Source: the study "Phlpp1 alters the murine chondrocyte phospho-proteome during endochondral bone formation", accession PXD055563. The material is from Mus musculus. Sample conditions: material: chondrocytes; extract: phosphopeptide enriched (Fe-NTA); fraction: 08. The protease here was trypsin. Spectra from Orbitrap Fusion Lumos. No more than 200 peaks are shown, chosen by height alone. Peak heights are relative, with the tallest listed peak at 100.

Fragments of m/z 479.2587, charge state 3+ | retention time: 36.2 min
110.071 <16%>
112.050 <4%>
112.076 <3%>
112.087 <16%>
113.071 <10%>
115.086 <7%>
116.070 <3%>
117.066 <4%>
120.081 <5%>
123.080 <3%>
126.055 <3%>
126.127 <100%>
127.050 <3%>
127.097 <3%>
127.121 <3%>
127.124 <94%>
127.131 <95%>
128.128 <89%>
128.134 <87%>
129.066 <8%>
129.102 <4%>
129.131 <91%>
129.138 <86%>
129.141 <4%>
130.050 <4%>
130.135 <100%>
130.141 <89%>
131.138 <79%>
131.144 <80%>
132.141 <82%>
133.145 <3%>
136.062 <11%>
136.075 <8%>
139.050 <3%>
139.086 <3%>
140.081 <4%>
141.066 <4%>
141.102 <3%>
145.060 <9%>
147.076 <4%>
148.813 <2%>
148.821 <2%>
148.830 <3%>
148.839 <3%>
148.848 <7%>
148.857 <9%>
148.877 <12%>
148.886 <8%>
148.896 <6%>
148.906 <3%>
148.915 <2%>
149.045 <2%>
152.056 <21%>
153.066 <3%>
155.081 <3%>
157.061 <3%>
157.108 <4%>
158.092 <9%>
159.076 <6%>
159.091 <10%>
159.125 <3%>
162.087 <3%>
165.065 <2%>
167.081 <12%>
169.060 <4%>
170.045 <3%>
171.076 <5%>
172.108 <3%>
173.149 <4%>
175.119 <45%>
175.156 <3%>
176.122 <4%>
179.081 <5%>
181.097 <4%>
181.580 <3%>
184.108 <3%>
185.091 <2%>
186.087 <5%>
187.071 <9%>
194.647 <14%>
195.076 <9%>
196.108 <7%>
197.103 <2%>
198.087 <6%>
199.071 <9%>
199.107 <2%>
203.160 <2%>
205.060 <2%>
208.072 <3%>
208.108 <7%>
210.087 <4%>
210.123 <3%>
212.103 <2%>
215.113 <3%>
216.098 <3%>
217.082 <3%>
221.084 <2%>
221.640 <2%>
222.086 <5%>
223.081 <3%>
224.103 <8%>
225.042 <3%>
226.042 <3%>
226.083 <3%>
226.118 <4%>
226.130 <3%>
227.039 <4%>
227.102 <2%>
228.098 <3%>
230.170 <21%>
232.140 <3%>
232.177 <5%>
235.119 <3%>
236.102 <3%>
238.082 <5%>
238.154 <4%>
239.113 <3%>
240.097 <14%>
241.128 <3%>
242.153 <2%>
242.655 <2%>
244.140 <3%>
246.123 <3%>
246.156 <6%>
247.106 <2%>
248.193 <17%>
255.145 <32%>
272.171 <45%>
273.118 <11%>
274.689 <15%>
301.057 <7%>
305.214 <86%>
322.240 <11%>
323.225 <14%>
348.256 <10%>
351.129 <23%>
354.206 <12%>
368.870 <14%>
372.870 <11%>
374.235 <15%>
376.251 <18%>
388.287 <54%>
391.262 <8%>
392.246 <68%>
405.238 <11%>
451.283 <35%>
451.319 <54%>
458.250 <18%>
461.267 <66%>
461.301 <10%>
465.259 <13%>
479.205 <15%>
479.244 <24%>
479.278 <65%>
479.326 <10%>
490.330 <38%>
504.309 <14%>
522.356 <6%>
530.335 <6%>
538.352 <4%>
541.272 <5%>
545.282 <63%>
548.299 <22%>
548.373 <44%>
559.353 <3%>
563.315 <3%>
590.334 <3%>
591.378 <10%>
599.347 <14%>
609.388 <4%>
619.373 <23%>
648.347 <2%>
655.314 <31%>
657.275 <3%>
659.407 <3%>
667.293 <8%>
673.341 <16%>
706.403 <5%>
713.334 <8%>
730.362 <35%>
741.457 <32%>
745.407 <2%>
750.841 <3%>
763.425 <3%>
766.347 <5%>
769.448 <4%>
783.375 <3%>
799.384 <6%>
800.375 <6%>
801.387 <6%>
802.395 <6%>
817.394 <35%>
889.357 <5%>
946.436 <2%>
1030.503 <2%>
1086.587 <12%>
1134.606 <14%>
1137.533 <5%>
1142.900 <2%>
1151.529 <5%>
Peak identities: 112.087 = Imm-R-NH3, 126.127 = reporter, 127.121 = reporter, 127.124 = reporter, 127.131 = reporter, 128.128 = reporter, 128.134 = reporter, 129.131 = reporter, 129.138 = reporter, 129.141 = reporter, 130.135 = reporter, 130.141 = reporter, 131.138 = reporter, 131.144 = reporter, 132.141 = reporter, 133.145 = reporter, 157.108 = y_1-H2O, 158.092 = y_1-NH3, 159.091 = Imm-W, 175.119 = y_1, 176.122 = y_1 iso1, 255.145 = y_2-NH3, 272.171 = y_2, 273.118 = SGQ internal, 305.214 = cleaved tag, 458.250 = y_3, 490.330 = b_2, 545.282 = y_4, 591.378 = a_3, 619.373 = b_3, 673.341 = y_5, 706.403 = b_4, 713.334 = y_6-NH3, 730.362 = y_6, 763.425 = b_5, 799.384 = y_7-H2O, 817.394 = y_7, 946.436 = y_8
Call: K[TMTpro]GESGQSWPR
Conf.: 0.90
Other candidates: [TMTpro]-KGESGQSWPR 0.10
The peaks do not settle the modification site.
Molecular formula: C56[13C]7H99N17[15N]2O19
Precursor mass error: +0.2 ppm
Intensity explained: 53%
Source protein: Prostaglandin E synthase 3 (Ptges3, Q9R0Q7)
Taxon: Mus musculus
Precursor neutral mass: 1434.754 Da
Order not shown by the fragments: K1-G2